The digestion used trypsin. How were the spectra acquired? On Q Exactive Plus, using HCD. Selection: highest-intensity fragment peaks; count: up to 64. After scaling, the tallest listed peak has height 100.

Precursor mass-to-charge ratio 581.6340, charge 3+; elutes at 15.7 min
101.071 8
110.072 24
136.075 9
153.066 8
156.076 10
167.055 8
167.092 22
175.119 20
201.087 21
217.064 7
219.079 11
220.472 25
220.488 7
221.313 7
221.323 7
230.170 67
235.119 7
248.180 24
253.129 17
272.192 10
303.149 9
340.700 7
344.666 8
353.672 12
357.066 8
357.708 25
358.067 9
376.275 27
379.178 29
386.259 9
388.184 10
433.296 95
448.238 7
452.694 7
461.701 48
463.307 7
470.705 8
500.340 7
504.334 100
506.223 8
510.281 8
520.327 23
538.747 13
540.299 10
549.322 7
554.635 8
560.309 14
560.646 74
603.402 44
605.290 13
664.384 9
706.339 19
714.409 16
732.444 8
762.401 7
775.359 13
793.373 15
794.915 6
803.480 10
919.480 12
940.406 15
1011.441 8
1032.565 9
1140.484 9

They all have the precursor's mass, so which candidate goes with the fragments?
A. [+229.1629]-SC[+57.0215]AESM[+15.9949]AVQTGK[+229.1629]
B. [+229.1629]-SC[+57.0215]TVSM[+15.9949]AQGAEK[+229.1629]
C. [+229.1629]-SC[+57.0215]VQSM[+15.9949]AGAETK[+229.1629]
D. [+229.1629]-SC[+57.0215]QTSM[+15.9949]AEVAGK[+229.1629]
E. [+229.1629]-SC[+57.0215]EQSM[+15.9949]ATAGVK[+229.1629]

Candidate D.

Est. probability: 99%
Peak assignments: 376.275 is y1 | 433.296 is y2 | 504.334 is y3 | 603.402 is y4 | 732.444 is y5 | 803.480 is y6 | 605.290 is b3 | 706.339 is b4 | 793.373 is b5 | 940.406 is b6 | 1011.441 is b7 | 1140.484 is b8 | 775.359 is b5-H2O | 101.071 is immonium Q | 230.170 is tag ion